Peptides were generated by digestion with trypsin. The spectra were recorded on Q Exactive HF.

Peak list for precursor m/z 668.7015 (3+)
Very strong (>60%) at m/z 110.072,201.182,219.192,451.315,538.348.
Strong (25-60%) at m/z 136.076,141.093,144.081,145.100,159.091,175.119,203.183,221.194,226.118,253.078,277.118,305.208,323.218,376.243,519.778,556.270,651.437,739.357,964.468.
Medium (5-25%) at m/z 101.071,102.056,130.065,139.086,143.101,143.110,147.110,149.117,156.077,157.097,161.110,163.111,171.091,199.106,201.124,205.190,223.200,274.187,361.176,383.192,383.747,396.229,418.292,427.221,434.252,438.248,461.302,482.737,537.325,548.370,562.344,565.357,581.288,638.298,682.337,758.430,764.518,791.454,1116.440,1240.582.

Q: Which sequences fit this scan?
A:
* (itraq8)-EM(ox)TGPQFELISK(itraq8) (confidence 0.99)

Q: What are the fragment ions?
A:
451.315 → y1
538.348 → y2
651.437 → y3
764.518 → y4
434.252 → b1
581.288 → b2
682.337 → b3
739.357 → b4
964.468 → b6
1240.582 → b8
101.071 → imm. Q
102.056 → imm. E

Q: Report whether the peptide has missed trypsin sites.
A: None present.

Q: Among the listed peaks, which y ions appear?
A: y1, y2, y3 and y4.